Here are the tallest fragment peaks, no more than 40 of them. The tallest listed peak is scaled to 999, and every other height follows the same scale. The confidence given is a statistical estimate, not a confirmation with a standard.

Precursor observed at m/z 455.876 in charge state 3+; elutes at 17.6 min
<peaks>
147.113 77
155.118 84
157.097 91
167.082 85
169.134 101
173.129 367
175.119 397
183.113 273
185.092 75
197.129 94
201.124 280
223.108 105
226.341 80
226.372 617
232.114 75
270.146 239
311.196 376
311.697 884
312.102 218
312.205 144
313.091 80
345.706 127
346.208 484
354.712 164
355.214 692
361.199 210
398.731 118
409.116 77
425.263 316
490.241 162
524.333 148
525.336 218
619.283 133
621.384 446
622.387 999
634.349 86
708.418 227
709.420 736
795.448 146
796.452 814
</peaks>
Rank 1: QMKEETEEWR
ID confidence: 0.90
Modifications: none
Theoretical neutral mass: 1364.6031 Da
Matched intensity: 9%
Cleavages seen: 4 of 9
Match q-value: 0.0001
Protein: Cytospin-B (SPECC1, Q5M775)
Position in protein: 713-722
Taxon: Homo sapiens
Fragment assignments: y1 175.119 | a2 232.114 | y2 361.199 | y3 490.241 | y4 619.283

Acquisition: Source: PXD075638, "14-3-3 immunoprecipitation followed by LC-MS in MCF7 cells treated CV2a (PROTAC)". Taxonomy: Homo sapiens. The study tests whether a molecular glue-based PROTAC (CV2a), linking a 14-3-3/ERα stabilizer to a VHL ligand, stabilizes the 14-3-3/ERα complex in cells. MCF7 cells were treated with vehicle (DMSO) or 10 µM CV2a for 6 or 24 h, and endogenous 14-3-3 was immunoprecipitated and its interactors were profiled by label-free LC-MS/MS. Sample details: strain: MCF7; material: cells; extract: pan-14-3-3 immunoprecipitation. Proteins were proteolysed with trypsin. Note that the data were acquired on Orbitrap Exploris 480 with HCD fragmentation.